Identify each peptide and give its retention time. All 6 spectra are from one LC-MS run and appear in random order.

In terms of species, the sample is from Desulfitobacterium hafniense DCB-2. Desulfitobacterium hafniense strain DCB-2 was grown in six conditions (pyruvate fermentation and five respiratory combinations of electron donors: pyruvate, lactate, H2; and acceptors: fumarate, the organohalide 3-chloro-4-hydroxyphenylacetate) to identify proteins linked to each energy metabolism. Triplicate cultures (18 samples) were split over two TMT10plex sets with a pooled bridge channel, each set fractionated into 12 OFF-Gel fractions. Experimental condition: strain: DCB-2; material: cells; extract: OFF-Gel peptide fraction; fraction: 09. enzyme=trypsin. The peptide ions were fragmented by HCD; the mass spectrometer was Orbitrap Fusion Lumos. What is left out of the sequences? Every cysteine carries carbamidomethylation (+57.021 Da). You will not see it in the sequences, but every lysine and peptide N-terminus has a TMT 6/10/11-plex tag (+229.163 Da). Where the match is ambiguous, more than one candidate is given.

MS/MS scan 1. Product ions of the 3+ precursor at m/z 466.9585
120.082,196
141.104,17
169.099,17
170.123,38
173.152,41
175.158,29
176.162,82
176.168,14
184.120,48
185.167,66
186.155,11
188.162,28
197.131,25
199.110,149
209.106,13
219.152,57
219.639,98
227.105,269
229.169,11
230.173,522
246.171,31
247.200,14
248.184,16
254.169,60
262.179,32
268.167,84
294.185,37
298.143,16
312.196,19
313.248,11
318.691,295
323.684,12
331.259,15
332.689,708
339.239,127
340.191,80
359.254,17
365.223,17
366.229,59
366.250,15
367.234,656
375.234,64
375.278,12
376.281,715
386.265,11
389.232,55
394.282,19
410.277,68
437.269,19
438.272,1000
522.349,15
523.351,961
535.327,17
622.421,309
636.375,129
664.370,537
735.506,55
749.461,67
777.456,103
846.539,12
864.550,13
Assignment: HAPEIVFK
Estimated confidence: very strong, 99%
Annotation:
120.082,196 immonium F
141.104,17 int(AP-CO)
169.099,17 int(AP)
170.123,38 n/a
173.152,41 n/a
175.158,29 n/a
176.162,82 n/a
176.168,14 n/a
184.120,48 b1^2
185.167,66 n/a
186.155,11 n/a
188.162,28 n/a
197.131,25 n/a
199.110,149 int(PE-CO)
209.106,13 n/a
219.152,57 n/a
219.639,98 b2^2
227.105,269 int(PE)
229.169,11 n/a
230.173,522 whole tag
246.171,31 n/a
247.200,14 n/a
248.184,16 n/a
254.169,60 n/a
262.179,32 y2^2
268.167,84 b3^2
294.185,37 n/a
298.143,16 int(APE)
312.196,19 n/a
313.248,11 n/a
318.691,295 n/a
323.684,12 b4-H2O^2
331.259,15 n/a
332.689,708 b4^2
339.239,127 a1
340.191,80 int(PEI)
359.254,17 y1-NH3
365.223,17 n/a
366.229,59 n/a
366.250,15 n/a
367.234,656 b1
375.234,64 n/a
375.278,12 n/a
376.281,715 y1
386.265,11 n/a
389.232,55 b5^2
394.282,19 n/a
410.277,68 a2
437.269,19 n/a
438.272,1000 b2
522.349,15 n/a
523.351,961 y2
535.327,17 b3
622.421,309 y3
636.375,129 a4
664.370,537 b4
735.506,55 y4
749.461,67 a5
777.456,103 b5
846.539,12 y5-H2O
864.550,13 y5
Retention time: 77.4 min

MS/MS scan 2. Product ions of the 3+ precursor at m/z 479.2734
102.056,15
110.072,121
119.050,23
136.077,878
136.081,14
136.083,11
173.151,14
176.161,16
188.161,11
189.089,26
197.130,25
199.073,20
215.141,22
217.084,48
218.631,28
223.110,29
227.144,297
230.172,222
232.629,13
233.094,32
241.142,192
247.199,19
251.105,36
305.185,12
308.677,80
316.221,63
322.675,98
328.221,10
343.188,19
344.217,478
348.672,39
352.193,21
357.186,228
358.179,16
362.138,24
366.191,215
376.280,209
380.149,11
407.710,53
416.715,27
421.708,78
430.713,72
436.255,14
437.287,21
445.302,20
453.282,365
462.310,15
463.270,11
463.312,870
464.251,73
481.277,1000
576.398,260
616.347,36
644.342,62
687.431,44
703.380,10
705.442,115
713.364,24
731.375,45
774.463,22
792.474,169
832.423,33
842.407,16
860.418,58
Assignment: NHYSEISK
Estimated confidence: very strong, 99%
Annotation:
102.056,15 immonium E
110.072,121 immonium H
119.050,23 n/a
136.077,878 immonium Y
136.081,14 n/a
136.083,11 n/a
173.151,14 n/a
176.161,16 n/a
188.161,11 n/a
189.089,26 int(SE-CO)
197.130,25 n/a
199.073,20 int(SE-H2O)
215.141,22 n/a
217.084,48 int(SE)
218.631,28 n/a
223.110,29 int(YS-CO)
227.144,297 n/a
230.172,222 whole tag
232.629,13 b2-NH3^2
233.094,32 int(YS-H2O)
241.142,192 b2^2
247.199,19 n/a
251.105,36 int(YS)
305.185,12 n/a
308.677,80 n/a
316.221,63 a1
322.675,98 b3^2
328.221,10 n/a
343.188,19 n/a
344.217,478 b1
348.672,39 n/a
352.193,21 n/a
357.186,228 b4-H2O^2
358.179,16 n/a
362.138,24 int(YSE-H2O)
366.191,215 b4^2
376.280,209 y1
380.149,11 int(YSE)
407.710,53 n/a
416.715,27 n/a
421.708,78 b5-H2O^2
430.713,72 b5^2
436.255,14 n/a
437.287,21 n/a
445.302,20 y2-H2O
453.282,365 a2
462.310,15 n/a
463.270,11 b2-H2O
463.312,870 y2
464.251,73 b2-NH3
481.277,1000 b2
576.398,260 y3
616.347,36 a3
644.342,62 b3
687.431,44 y4-H2O
703.380,10 a4
705.442,115 y4
713.364,24 b4-H2O
731.375,45 b4
774.463,22 y5-H2O
792.474,169 y5
832.423,33 a5
842.407,16 b5-H2O
860.418,58 b5
Retention time: 55.2 min

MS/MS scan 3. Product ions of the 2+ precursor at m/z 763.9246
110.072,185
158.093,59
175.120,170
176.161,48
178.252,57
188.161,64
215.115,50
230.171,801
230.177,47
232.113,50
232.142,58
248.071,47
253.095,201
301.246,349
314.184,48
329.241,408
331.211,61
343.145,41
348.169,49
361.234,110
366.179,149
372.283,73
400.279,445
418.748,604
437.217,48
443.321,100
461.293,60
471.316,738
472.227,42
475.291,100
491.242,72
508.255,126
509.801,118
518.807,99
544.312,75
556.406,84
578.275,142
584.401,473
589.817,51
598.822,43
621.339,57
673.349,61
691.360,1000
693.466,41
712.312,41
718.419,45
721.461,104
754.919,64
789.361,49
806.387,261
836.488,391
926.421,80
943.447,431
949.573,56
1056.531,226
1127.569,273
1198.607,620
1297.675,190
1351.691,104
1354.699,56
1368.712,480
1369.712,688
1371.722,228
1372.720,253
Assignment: VAAIHDISCVGR
Estimated confidence: very strong, 99%
Annotation:
110.072,185 immonium H
158.093,59 y1-NH3
175.120,170 y1
176.161,48 n/a
178.252,57 n/a
188.161,64 n/a
215.115,50 y2-NH3
230.171,801 whole tag
230.177,47 n/a
232.113,50 n/a
232.142,58 y2
248.071,47 int(SC)
253.095,201 int(HD)
301.246,349 a1
314.184,48 y3-NH3
329.241,408 b1
331.211,61 y3
343.145,41 n/a
348.169,49 n/a
361.234,110 n/a
366.179,149 int(IHD)
372.283,73 a2
400.279,445 b2
418.748,604 b6^2
437.217,48 int(AIHD)
443.321,100 a3
461.293,60 n/a
471.316,738 b3
472.227,42 y8^2
475.291,100 b7^2
491.242,72 y4
508.255,126 n/a
509.801,118 b8-H2O^2
518.807,99 b8^2
544.312,75 n/a
556.406,84 a4
578.275,142 y5
584.401,473 b4
589.817,51 b9-H2O^2
598.822,43 b9^2
621.339,57 n/a
673.349,61 y6-H2O
691.360,1000 y6
693.466,41 a5
712.312,41 n/a
718.419,45 n/a
721.461,104 b5
754.919,64 p-H2O^2
789.361,49 y7-NH3
806.387,261 y7
836.488,391 b6
926.421,80 y8-NH3
943.447,431 y8
949.573,56 b7
1056.531,226 y9
1127.569,273 y10
1198.607,620 y11
1297.675,190 n/a
1351.691,104 n/a
1354.699,56 n/a
1368.712,480 n/a
1369.712,688 n/a
1371.722,228 n/a
1372.720,253 n/a
Retention time: 73.3 min

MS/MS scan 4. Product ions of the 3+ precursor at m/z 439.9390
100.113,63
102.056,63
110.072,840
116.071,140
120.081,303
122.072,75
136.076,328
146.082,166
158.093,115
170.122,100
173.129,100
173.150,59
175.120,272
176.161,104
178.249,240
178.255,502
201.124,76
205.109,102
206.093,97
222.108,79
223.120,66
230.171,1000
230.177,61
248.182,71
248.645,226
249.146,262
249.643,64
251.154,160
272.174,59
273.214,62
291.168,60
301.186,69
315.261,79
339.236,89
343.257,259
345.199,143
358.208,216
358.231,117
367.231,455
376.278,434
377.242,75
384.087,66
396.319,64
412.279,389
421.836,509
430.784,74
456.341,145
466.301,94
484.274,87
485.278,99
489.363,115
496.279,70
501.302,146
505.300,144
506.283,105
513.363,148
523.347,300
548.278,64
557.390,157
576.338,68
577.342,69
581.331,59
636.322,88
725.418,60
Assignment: HVDTIFK
Estimated confidence: strong, 85%
Lower-ranked matches: another sequence or form, very weak, 15%
Annotation:
100.113,63 n/a
102.056,63 n/a
110.072,840 immonium H
116.071,140 n/a
120.081,303 immonium F
122.072,75 n/a
136.076,328 n/a
146.082,166 n/a
158.093,115 n/a
170.122,100 n/a
173.129,100 n/a
173.150,59 n/a
175.120,272 n/a
176.161,104 n/a
178.249,240 n/a
178.255,502 n/a
201.124,76 n/a
205.109,102 n/a
206.093,97 n/a
222.108,79 n/a
223.120,66 n/a
230.171,1000 whole tag
230.177,61 n/a
248.182,71 n/a
248.645,226 n/a
249.146,262 n/a
249.643,64 n/a
251.154,160 n/a
272.174,59 n/a
273.214,62 n/a
291.168,60 b3^2
301.186,69 n/a
315.261,79 n/a
339.236,89 a1
343.257,259 n/a
345.199,143 n/a
358.208,216 n/a
358.231,117 n/a
367.231,455 b1
376.278,434 y1
377.242,75 n/a
384.087,66 n/a
396.319,64 n/a
412.279,389 n/a
421.836,509 n/a
430.784,74 n/a
456.341,145 n/a
466.301,94 b2
484.274,87 n/a
485.278,99 n/a
489.363,115 n/a
496.279,70 n/a
501.302,146 n/a
505.300,144 n/a
506.283,105 n/a
513.363,148 n/a
523.347,300 y2
548.278,64 n/a
557.390,157 n/a
576.338,68 n/a
577.342,69 n/a
581.331,59 b3
636.322,88 n/a
725.418,60 n/a
Retention time: 72.2 min

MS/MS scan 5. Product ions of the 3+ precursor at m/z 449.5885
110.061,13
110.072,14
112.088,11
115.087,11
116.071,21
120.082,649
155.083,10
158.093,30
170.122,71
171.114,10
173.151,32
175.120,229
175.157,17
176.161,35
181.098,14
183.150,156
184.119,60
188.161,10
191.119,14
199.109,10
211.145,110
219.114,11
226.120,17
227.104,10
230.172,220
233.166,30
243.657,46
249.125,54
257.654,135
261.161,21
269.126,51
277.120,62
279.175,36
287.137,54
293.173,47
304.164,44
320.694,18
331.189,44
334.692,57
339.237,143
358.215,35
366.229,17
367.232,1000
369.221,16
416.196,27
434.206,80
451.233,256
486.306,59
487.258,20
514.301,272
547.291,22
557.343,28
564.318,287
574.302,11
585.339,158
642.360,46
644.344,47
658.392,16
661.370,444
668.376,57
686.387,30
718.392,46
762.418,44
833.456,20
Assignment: HFATPLFER
Estimated confidence: very strong, 99%
Annotation:
110.061,13 n/a
110.072,14 immonium H
112.088,11 immonium R-NH3
115.087,11 n/a
116.071,21 n/a
120.082,649 immonium F
155.083,10 n/a
158.093,30 y1-NH3
170.122,71 n/a
171.114,10 int(TP-CO)
173.151,32 n/a
175.120,229 y1
175.157,17 n/a
176.161,35 n/a
181.098,14 int(TP-H2O)
183.150,156 int(PL-CO)
184.119,60 b1^2
188.161,10 n/a
191.119,14 int(FA-CO)
199.109,10 int(TP)
211.145,110 int(PL)
219.114,11 int(FA)
226.120,17 y3^2
227.104,10 n/a
230.172,220 whole tag
233.166,30 int(LF-CO)
243.657,46 n/a
249.125,54 int(FE-CO)
257.654,135 b2^2
261.161,21 int(LF)
269.126,51 n/a
277.120,62 int(FE)
279.175,36 n/a
287.137,54 y2-NH3
293.173,47 b3^2
304.164,44 y2
320.694,18 n/a
331.189,44 y5^2
334.692,57 b4-H2O^2
339.237,143 a1
358.215,35 int(PLF)
366.229,17 n/a
367.232,1000 b1
369.221,16 n/a
416.196,27 n/a
434.206,80 y3-NH3
451.233,256 y3
486.306,59 a2
487.258,20 int(PLFE)
514.301,272 b2
547.291,22 y4-NH3
557.343,28 a3
564.318,287 y4
574.302,11 n/a
585.339,158 b3
642.360,46 n/a
644.344,47 y5-NH3
658.392,16 a4
661.370,444 y5
668.376,57 b4-H2O
686.387,30 b4
718.392,46 n/a
762.418,44 y6
833.456,20 y7
Retention time: 79.8 min

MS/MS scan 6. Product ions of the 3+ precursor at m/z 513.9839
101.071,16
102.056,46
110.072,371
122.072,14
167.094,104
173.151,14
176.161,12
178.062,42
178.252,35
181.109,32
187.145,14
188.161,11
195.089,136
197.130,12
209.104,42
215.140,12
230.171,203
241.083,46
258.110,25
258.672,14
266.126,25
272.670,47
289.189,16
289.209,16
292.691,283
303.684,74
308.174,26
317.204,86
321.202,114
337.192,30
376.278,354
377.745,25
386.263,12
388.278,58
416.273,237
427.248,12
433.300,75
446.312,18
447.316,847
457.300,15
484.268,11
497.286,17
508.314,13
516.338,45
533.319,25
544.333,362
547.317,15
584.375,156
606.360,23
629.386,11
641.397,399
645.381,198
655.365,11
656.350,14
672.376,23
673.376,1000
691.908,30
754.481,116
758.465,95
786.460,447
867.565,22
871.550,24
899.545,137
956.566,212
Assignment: SVQELLGHAK
Estimated confidence: very strong, 99%
Annotation:
101.071,16 immonium Q
102.056,46 immonium E
110.072,371 immonium H
122.072,14 n/a
167.094,104 int(GH-CO)
173.151,14 n/a
176.161,12 n/a
178.062,42 n/a
178.252,35 n/a
181.109,32 int(HA-CO)
187.145,14 n/a
188.161,11 n/a
195.089,136 int(GH)
197.130,12 n/a
209.104,42 int(HA)
215.140,12 n/a
230.171,203 whole tag
241.083,46 n/a
258.110,25 int(QE)
258.672,14 n/a
266.126,25 int(GHA)
272.670,47 n/a
289.189,16 n/a
289.209,16 a1
292.691,283 y3^2
303.684,74 n/a
308.174,26 int(LGH)
317.204,86 b1
321.202,114 y4^2
337.192,30 n/a
376.278,354 y1
377.745,25 y5^2
386.263,12 n/a
388.278,58 a2
416.273,237 b2
427.248,12 n/a
433.300,75 n/a
446.312,18 n/a
447.316,847 y2
457.300,15 n/a
484.268,11 n/a
497.286,17 n/a
508.314,13 n/a
516.338,45 a3
533.319,25 n/a
544.333,362 b3
547.317,15 b8^2
584.375,156 y3
606.360,23 n/a
629.386,11 n/a
641.397,399 y4
645.381,198 a4
655.365,11 b4-H2O
656.350,14 b4-NH3
672.376,23 n/a
673.376,1000 b4
691.908,30 n/a
754.481,116 y5
758.465,95 a5
786.460,447 b5
867.565,22 y6
871.550,24 a6
899.545,137 b6
956.566,212 b7
Retention time: 81.3 min